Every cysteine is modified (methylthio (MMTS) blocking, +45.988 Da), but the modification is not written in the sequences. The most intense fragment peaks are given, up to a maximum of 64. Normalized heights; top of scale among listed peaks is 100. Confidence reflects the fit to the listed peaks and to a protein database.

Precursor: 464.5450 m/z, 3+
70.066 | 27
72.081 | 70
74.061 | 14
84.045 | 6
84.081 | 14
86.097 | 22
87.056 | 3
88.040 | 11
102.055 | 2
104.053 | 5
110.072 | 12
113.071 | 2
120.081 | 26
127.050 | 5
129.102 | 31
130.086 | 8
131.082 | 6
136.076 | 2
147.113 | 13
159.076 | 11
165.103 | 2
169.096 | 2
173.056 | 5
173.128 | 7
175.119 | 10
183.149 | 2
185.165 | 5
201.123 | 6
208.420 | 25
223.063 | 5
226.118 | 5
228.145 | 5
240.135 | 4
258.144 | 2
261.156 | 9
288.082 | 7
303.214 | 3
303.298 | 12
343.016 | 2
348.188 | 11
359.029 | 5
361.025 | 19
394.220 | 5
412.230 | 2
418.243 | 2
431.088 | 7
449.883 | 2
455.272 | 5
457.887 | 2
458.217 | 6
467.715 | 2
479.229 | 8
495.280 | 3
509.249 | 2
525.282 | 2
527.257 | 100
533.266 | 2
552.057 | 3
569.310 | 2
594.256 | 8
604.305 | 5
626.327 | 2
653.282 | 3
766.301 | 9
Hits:
1) RAPSDVGDDMSNK | secure
Modifications: none
Calculated mass: 1390.6147 Da
Precursor mass error: -1.1 ppm
Share of listed intensity explained: 60%
Backbone bonds with an ion: 9 of 12
From protein: Syndecan-4 (Sdc4, O35988)
Species: Mus musculus
Precursor neutral mass: 1390.613 Da
Identified fragments:
70.066 | 27 Imm-P
72.081 | 70 Imm-V
74.061 | 14 y1++
84.045 | 6 unassigned
84.081 | 14 Imm-K-NH3
86.097 | 22 unassigned
87.056 | 3 Imm-N
88.040 | 11 Imm-D
102.055 | 2 unassigned
104.053 | 5 Imm-M
110.072 | 12 unassigned
113.071 | 2 unassigned
120.081 | 26 unassigned
127.050 | 5 unassigned
129.102 | 31 y1-H2O
130.086 | 8 y1-NH3
131.082 | 6 y2++
136.076 | 2 unassigned
147.113 | 13 y1
159.076 | 11 unassigned
165.103 | 2 unassigned
169.096 | 2 internal AP
173.056 | 5 internal GD
173.128 | 7 unassigned
175.119 | 10 unassigned
183.149 | 2 unassigned
185.165 | 5 unassigned
201.123 | 6 unassigned
208.420 | 25 unassigned
223.063 | 5 unassigned
226.118 | 5 unassigned
228.145 | 5 b2
240.135 | 4 unassigned
258.144 | 2 unassigned
261.156 | 9 y2
288.082 | 7 internal GDD
303.214 | 3 unassigned
303.298 | 12 unassigned
343.016 | 2 unassigned
348.188 | 11 y3
359.029 | 5 unassigned
361.025 | 19 unassigned
394.220 | 5 b4-H2O
412.230 | 2 b4
418.243 | 2 unassigned
431.088 | 7 unassigned
449.883 | 2 unassigned
455.272 | 5 unassigned
457.887 | 2 unassigned
458.217 | 6 unassigned
467.715 | 2 unassigned
479.229 | 8 y4
495.280 | 3 unassigned
509.249 | 2 b5-H2O
525.282 | 2 unassigned
527.257 | 100 b5
533.266 | 2 unassigned
552.057 | 3 unassigned
569.310 | 2 unassigned
594.256 | 8 y5
604.305 | 5 unassigned
626.327 | 2 b6
653.282 | 3 unassigned
766.301 | 9 y7

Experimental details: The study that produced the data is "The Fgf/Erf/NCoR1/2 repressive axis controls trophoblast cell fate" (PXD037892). Material from Mus musculus was analysed. Recorded for this sample: strain: TSGFP trophoblast stem cell line; material: trophoblast stem cells; genotype: Tbl1x-3xFlag overexpression; treatment: PD0325901; dose: 3 µM; extract: anti-FLAG co-immunoprecipitation of nuclear extract, on-bead digest; method: Q Exactive HF. Digestion of the proteins employed trypsin. Fragmentation method: HCD.